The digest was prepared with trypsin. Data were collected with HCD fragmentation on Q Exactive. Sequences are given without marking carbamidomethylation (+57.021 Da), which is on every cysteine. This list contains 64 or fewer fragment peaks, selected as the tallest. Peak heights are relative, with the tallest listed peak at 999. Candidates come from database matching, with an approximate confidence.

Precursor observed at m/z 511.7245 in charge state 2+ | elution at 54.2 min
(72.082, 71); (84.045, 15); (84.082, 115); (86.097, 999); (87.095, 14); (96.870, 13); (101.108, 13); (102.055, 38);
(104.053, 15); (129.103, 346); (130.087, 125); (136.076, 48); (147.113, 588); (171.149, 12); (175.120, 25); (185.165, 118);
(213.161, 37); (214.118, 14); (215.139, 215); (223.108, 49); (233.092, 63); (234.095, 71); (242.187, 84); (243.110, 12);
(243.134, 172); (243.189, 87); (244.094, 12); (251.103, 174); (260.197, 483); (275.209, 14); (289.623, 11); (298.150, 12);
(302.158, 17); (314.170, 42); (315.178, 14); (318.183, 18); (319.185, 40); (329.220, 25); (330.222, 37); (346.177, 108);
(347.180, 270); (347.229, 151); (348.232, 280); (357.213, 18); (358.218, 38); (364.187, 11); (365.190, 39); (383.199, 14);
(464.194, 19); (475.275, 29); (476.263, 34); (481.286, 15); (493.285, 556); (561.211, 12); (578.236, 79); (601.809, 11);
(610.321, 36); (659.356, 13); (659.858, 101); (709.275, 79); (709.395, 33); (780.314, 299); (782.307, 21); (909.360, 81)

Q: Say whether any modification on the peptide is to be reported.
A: No modifications to list.

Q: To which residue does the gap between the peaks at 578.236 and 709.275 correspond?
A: The difference is 131.039, which corresponds to methionine (M), residue mass 131.040.

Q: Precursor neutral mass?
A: Mass (neutral) 1021.434 Da, computed as (m/z − 1.00728) × 2.

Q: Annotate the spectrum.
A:
m/z 175.120: y(1)
m/z 464.194: y(3)
m/z 578.236: y(4)
m/z 289.623: y(4)^2
m/z 709.275: y(5)
m/z 780.314: y(6)
m/z 909.360: y(7)
m/z 243.134: b(2)
m/z 314.170: b(3)
m/z 561.211: y(4)-17
m/z 215.139: a(2)
m/z 84.045: immonium E-18
m/z 86.097: immonium L/I
m/z 102.055: immonium E
m/z 104.053: immonium M

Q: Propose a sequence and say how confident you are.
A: IEAMNCER (99%)

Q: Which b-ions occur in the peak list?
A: b2 and b3.

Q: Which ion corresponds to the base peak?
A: You are looking at immonium L/I at m/z 86.097, which corresponds to the immonium ion of leucine or isoleucine.

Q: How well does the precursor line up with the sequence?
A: theoretical_mz=511.7233; error=+2.3 ppm.

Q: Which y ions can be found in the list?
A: y1, y3, y4, y5, y6 and y7.